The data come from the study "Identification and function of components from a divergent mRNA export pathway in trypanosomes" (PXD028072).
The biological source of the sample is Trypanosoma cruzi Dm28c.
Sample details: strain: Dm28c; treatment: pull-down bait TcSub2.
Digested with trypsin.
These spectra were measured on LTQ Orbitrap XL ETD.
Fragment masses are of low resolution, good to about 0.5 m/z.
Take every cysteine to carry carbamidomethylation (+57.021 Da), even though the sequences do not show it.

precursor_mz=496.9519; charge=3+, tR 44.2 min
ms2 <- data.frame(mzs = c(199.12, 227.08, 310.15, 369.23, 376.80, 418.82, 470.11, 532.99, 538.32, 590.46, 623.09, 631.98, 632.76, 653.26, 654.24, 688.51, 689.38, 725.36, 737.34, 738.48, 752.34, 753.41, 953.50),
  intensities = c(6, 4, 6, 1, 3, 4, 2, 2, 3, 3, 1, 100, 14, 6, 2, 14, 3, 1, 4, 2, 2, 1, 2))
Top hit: IIARPSVVDIDYK, probability 0.99
Mods: none
Calculated monoisotopic mass: 1487.8348 Da
Backbone bonds with an ion: 6 of 12
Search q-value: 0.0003
Protein match: Uncharacterized protein (TCDM_10537, V5D2Y5)
Residues: 52-64
Protein's organism: Trypanosoma cruzi
Order not fixed by the main ion series: A3-V7, I10-D11, Y12-K13
Labelled peaks:
a2: 199.12
b2: 227.08
y2: 310.15
y6²⁺: 376.80
b8²⁺: 418.82
y4: 538.32
b11²⁺: 590.46
y11²⁺: 631.98
y5: 653.26
y5 13C: 654.24
y12²⁺: 688.51
b7: 737.34
b7 13C: 738.48
y6: 752.34